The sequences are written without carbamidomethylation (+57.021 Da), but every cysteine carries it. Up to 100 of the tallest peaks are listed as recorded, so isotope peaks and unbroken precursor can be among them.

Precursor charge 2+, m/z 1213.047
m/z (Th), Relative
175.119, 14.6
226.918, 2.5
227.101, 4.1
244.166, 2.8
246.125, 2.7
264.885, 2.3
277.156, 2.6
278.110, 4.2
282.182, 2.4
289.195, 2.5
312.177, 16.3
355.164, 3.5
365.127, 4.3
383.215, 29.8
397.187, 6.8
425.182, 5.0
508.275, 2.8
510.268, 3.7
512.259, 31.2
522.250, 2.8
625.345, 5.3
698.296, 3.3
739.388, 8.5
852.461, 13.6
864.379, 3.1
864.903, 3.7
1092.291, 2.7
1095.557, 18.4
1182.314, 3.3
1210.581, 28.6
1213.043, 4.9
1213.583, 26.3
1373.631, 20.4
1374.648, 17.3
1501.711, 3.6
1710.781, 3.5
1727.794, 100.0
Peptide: IYGGFCPEQYDNELNIEAHR
Assignment confidence: 99%
Could also be: -
Modified residues: only the fixed ones
Matched intensity: 78%
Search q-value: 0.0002
Protein: Putative cysteine synthase (cysM1, A0A060HR66)
Position in protein: 225-244
Measured neutral mass: 2424.079 Da
Stretches of unproven order: I1-Y2, G3-C6, P7-E8, N12-E13
Peak assignments: 1727.794 [y14], 512.259 [y4], 383.215 [y3], 1210.581 [y10], 1373.631 [y11], 1095.557 [y9], 312.177 [y2], 175.119 [y1], 852.461 [y7], 739.388 [y6], 625.345 [y5], 425.182 [int(YGGF)], 1213.043 [precursor^2+], 365.127 [int(GFC)], 227.101 [int(PE)], 1501.711 [y12], 1710.781 [y14-NH3], 355.164 [int(PEQ)], 698.296 [b6], 277.156 [b2]

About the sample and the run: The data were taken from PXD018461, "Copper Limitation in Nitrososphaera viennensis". Organism of origin: Nitrososphaera viennensis EN76. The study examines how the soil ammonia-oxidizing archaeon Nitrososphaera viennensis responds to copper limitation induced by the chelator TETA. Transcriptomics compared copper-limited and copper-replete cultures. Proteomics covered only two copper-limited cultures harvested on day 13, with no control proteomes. The sample: strain: EN76; material: cells; treatment: copper limitation (TETA chelator); time: 13 days; extract: TRIzol protein extract. Proteins were digested with trypsin. Recorded on Q Exactive Plus. Fragments with a clear isotope pattern were recalculated as singly charged ions.